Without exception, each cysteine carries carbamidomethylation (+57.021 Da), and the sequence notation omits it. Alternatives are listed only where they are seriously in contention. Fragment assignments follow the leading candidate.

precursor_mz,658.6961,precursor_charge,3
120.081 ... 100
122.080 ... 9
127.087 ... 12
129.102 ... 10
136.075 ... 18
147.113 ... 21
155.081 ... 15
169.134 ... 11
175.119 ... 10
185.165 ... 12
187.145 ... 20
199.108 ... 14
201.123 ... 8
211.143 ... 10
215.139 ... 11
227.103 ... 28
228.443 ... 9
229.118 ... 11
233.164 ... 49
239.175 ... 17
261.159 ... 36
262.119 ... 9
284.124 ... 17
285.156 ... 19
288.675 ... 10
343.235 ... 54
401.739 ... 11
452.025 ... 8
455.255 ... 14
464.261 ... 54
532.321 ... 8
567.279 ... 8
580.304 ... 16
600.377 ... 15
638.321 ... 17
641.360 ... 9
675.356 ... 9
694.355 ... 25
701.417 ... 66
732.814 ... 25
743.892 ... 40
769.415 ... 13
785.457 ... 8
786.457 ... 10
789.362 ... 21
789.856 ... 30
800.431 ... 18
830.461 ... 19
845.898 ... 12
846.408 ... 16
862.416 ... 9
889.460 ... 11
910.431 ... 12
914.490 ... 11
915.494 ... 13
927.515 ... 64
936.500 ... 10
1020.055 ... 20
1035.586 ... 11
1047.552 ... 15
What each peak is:
147.113	y1 +K
343.235	y3 +PV
600.377	y6 +ASV
701.417	y7 +T
830.461	y8 +E
927.515	y9 +P
464.261	y9(2+)
261.159	b2 +FL
786.457	b8
1047.552	b10 +FN
129.102	y1-18
455.255	y9-18(2+)
641.360	b6-17
769.415	b8-17
915.494	b9-18
233.164	a2
199.108	internal PE-28
227.103	internal PE
262.119	internal FN
285.156	internal LGN
120.081	immonium F
Proposed sequence: FLLGNLAGFNPETASVPVK (confidence 90%)
Mods: none | Elemental formula: C92H144N22O26 | Theoretical neutral mass: 1973.0622 Da | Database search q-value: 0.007 | Taxon: Rattus norvegicus | Neutral mass: 1973.066 Da | Order not shown by the fragments: F1-L2, L3-G8, F9-N10, A14-V16, P17-V18

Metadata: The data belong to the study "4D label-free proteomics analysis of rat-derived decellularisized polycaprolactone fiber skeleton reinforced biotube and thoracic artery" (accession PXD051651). In terms of species, the sample is from Rattus norvegicus. The sample: material: decellularized polycaprolactone fiber reinforced biotube. The digestion used trypsin. How were the spectra acquired? On Orbitrap Fusion, using HCD.